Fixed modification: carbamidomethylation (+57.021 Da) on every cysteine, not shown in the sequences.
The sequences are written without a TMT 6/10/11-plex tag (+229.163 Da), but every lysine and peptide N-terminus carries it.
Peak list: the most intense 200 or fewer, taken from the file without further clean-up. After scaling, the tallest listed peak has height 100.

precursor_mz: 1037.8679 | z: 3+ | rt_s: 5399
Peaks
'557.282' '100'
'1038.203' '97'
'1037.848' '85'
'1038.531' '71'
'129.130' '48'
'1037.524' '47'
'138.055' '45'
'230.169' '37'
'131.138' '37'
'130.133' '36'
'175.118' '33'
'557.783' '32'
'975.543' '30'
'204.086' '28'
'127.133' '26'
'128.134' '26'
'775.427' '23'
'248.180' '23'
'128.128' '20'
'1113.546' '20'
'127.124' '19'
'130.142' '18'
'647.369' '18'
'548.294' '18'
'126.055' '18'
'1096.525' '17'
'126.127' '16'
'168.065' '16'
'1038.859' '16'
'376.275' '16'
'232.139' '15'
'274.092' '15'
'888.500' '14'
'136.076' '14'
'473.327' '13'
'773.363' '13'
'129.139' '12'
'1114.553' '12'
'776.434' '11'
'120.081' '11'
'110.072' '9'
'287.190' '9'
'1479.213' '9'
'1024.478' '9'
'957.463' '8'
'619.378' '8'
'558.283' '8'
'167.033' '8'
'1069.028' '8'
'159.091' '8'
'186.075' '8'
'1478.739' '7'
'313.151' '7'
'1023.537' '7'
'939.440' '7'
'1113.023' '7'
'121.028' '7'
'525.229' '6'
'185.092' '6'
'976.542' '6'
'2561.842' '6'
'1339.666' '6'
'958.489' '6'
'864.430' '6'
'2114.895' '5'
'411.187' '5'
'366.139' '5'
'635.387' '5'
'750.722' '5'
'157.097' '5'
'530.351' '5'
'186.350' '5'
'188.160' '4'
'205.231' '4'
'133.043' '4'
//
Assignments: 175.118 is y1 | 773.363 is y5 | 1113.546 is y8 | 557.282 is y8++ | 1069.028 is y18++ | 1339.666 is y24++ | 287.190 is b1 | 548.294 is b4 | 647.369 is b5 | 775.427 is b6 | 888.500 is b7 | 975.543 is b8 | 1096.525 is y8-NH3 | 619.378 is a5 | 157.097 is int GV | 185.092 is int SP | 411.187 is int PPSE | 525.229 is int PPSEN | 120.081 is immonium F | 159.091 is immonium W | 230.169 is intact tag | 126.127 is tag reporter | 127.124 is tag reporter | 127.133 is tag reporter | 128.128 is tag reporter | 128.134 is tag reporter | 129.130 is tag reporter | 129.139 is tag reporter | 130.133 is tag reporter | 130.142 is tag reporter | 131.138 is tag reporter | 557.783 is y8++ isotope | 558.283 is y8++ 2nd isotope | 776.434 is b6 isotope | 976.542 is b8 isotope | 1114.553 is y8 isotope
Ranked matches:
1) GFGGVQISPPSENAVITDPSRPWWER	0.90
Mods: only the fixed ones
Elemental formula: C138[13C]4H212N37[15N]O41
Calculated mass: 3110.5777 Da
Precursor mass error: +1.3 ppm
Intensity explained: 52%
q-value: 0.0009
Neutral mass: 3110.582 Da
Stretches of unproven order: P9-D18, P19-R21, P22-E25

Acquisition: Species sampled: Bos taurus. The sample: strain: Holstein; material: blood plasma. Digest: trypsin. MS instrument: Q Exactive Plus.